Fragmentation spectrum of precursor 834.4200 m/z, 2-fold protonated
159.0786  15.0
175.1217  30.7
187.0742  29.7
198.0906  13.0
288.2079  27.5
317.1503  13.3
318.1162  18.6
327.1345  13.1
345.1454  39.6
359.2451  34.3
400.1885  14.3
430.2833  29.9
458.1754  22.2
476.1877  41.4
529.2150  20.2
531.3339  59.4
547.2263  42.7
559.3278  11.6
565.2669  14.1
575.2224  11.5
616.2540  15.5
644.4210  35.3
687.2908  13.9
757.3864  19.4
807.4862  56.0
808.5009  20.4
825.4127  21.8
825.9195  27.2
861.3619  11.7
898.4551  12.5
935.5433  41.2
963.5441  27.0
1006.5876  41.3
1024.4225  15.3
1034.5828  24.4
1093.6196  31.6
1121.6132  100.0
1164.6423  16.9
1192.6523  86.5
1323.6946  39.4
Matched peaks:
m/z 175.1217: y1+
m/z 288.2079: y2+
m/z 458.1754: b4-H2O+
m/z 476.1877: b4+
m/z 825.9195: p-NH3++
m/z 935.5433: y7+
m/z 1006.5876: y8+
m/z 1093.6196: y9+
Best match: Q[Deamidated]C[Carbamidomethyl]SVVSAKYLENLR
How sure: 85%
Modifications: deamidation on Q1 and carbamidomethylation on C2
Error: -5.6 ppm
Stretches of unproven order: Q1-V4, K8-N12

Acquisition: Sample from Homo sapiens. For these spectra the fragmentation method was HCD.